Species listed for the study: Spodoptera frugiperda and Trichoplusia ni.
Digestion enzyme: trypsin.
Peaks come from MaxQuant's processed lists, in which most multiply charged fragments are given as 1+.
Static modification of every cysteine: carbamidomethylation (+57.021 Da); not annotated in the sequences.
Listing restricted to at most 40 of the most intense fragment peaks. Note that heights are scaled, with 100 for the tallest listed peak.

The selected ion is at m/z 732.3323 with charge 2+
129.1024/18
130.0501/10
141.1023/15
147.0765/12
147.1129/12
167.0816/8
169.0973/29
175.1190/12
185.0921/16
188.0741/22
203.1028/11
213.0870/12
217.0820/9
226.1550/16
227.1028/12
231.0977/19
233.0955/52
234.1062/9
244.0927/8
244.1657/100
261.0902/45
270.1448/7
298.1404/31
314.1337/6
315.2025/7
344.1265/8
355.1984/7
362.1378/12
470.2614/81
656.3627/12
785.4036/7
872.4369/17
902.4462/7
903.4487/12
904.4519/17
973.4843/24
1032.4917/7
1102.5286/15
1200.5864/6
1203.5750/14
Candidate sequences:
1. METETSESVPEPK [almost certain]
Mods: none
Elemental formula: C60H98N14O26S
Mass error: +0.2 ppm
Backbone bonds with an ion: 9 of 12
Explained peaks: 129.1024 y1-H2O, 147.1129 y1, 203.1028 internal ET-CO, 213.0870 internal ET-H2O, 217.0820 internal SE, 226.1550 y2-H2O, 227.1028 internal PE, 231.0977 internal ET, 233.0955 a2, 244.1657 y2, 261.0902 b2, 344.1265 b3-H2O, 355.1984 y3-H2O, 362.1378 b3, 470.2614 y4, 656.3627 y6, 785.4036 y7, 872.4369 y8, 973.4843 y9, 1102.5286 y10, 1203.5750 y11